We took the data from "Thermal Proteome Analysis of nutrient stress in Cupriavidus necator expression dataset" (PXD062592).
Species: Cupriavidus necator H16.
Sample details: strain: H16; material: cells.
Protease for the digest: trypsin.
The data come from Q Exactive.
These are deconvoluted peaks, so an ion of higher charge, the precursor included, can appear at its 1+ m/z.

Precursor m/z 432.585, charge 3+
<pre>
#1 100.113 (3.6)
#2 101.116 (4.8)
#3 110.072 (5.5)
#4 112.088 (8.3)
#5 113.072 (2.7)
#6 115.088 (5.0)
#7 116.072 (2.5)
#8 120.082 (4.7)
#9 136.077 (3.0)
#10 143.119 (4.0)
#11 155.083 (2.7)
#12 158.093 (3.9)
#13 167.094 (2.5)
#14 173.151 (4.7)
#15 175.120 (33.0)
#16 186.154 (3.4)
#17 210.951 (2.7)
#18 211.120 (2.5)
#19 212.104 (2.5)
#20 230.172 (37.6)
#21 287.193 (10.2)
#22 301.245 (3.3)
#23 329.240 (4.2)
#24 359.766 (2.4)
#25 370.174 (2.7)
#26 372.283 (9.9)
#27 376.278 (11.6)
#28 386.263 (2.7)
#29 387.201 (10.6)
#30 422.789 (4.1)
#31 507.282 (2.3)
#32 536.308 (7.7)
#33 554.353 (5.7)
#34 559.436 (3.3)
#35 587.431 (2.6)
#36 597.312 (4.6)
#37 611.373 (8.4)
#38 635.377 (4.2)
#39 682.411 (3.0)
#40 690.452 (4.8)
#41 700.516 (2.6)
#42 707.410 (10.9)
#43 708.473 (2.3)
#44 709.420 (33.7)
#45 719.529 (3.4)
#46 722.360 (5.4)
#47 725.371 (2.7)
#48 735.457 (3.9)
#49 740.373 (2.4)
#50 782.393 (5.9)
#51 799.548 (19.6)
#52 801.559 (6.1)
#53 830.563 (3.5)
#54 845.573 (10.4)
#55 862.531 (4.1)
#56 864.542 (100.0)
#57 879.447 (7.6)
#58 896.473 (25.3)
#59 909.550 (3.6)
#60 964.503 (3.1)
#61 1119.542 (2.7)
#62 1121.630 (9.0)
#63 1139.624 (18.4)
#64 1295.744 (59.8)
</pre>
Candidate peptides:
* (+229.16)-GIPGGAARPDR (firm)
PTMs: a TMT 6/10/11-plex tag on the N-terminus
Interpreted peaks:
112.09 imm(R-NH3)
158.09 y1-NH3
175.12 y1
212.10 internal PGG
230.17 cleaved tag
287.19 b1
370.17 y3-NH3
372.28 a2
387.20 y3
554.35 b4
597.31 y5-NH3
611.37 b5
682.41 b6
725.37 y7-NH3
782.39 y8-NH3
879.45 y9-NH3
896.47 y9
909.55 b8
1121.63 b10
1295.74 precursor